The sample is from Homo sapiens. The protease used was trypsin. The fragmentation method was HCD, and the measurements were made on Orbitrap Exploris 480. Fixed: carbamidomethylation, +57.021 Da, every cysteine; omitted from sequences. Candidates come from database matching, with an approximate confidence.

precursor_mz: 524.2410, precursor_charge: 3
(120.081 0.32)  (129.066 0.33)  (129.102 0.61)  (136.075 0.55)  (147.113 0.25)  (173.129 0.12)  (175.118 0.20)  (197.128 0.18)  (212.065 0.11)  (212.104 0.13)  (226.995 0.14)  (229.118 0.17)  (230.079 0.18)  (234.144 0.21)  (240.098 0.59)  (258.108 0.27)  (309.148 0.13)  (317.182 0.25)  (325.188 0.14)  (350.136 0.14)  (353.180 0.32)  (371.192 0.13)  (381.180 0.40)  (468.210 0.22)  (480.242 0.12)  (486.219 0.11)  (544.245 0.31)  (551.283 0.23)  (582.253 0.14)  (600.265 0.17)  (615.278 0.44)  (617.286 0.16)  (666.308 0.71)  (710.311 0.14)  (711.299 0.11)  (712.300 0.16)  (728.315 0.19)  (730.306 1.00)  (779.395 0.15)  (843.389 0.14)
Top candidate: EQLDNQLDAYM[Oxidation]SK
Confidence in the match: firm, 99%
PTMs: oxidation on M11 | Molecular formula: C65H103N17O26S | Calculated monoisotopic mass: 1569.6981 Da | Precursor mass error: +2.0 ppm | Bond coverage: 11 of 12 | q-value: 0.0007 | Measured neutral mass: 1569.701 Da
Ions assigned: 730.306 (y6); 666.308 (y6-CH4SO); 129.102 (y1-H2O); 240.098 (b2-H2O); 136.075 (imm(Y)); 615.278 (y5); 381.180 (y3); 353.180 (b3-H2O); 544.245 (y4); 258.108 (b2); 317.182 (y3-CH4SO); 147.113 (y1); 551.283 (y5-CH4SO); 468.210 (b4-H2O); 234.144 (y2); 728.315 (b6); 230.079 (DN internal); 600.265 (b5); 229.118 (LD internal); 712.300 (y6-H2O); 779.395 (y7-CH4SO); 350.136 (DAY internal); 710.311 (b6-H2O); 582.253 (b5-H2O); 843.389 (y7); 371.192 (b3); 480.242 (y4-CH4SO); 486.219 (b4); 711.299 (b6-NH3)